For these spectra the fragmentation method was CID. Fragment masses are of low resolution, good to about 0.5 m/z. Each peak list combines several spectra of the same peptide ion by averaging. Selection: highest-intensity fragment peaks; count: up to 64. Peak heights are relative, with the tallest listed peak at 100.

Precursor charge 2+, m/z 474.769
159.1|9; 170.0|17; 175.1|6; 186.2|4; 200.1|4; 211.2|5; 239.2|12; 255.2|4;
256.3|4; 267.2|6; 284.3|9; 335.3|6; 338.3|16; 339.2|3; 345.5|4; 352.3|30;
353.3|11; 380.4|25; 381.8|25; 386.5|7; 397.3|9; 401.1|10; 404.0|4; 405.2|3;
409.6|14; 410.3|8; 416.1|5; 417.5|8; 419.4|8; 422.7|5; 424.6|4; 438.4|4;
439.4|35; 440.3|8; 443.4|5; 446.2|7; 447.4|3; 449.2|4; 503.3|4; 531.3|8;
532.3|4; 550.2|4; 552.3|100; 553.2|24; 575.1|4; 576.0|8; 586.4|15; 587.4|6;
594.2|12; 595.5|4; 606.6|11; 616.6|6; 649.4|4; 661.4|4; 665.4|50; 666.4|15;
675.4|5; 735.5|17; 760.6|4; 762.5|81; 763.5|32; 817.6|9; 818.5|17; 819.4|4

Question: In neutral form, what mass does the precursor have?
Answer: That works out to 947.523 Da: (m/z − 1.00728) × 2.

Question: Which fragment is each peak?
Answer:
* 175.1 = y1 +R
* 338.3 = y2 +Y
* 439.4 = y3 +T
* 552.3 = y4 +I
* 665.4 = y5 +L
* 762.5 = y6 +P
* 381.8 = y6²⁺
* 284.3 = b2 +WP
* 397.3 = b3 +L
* 440.3 = y3+i
* 553.2 = y4+i
* 666.4 = y5+i
* 763.5 = y6+i

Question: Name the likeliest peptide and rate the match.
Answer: WPLITYR (99%)

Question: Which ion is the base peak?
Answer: What appears at m/z 552.3 is y4, namely the last 4 residues (ITYR), charge 1+.

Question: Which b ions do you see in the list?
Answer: b2 and b3.

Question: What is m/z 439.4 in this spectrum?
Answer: m/z 439.4 corresponds to y3, i.e. the last 3 residues (TYR), charge 1+.